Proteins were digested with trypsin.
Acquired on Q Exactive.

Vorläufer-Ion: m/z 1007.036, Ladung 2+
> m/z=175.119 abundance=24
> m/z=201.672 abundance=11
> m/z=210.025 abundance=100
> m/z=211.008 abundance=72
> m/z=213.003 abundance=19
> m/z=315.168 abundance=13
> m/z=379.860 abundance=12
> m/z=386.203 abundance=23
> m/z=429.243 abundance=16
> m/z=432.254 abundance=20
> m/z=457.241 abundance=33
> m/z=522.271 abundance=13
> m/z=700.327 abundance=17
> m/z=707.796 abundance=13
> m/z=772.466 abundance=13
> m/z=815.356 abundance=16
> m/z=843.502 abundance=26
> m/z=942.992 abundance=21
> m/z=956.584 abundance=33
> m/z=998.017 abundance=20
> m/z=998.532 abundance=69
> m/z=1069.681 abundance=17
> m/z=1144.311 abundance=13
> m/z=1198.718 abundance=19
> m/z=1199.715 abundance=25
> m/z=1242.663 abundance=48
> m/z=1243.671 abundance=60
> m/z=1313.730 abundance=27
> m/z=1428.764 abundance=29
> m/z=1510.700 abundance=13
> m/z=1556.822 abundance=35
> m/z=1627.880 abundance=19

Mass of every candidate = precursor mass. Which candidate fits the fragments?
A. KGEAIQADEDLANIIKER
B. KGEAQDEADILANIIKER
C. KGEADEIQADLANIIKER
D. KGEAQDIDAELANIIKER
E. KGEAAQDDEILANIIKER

Answer E: KGEAAQDDEILANIIKER.

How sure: 99%
Fragment matches:
- parent-NH3++, 998.532
- y13, 1556.822
- y8, 956.584
- b5, 457.241
- y12, 1428.764
- y11, 1313.730
- y7, 843.502
- y10 iso1, 1199.715
- y1, 175.119
- b4, 386.203
- y17++, 942.992
- parent-H2O++, 998.017
- y3, 432.254
- y14, 1627.880
- y10, 1198.718
- b7, 700.327
- y9, 1069.681
- a5, 429.243
- b8, 815.356
- b3, 315.168
- y6, 772.466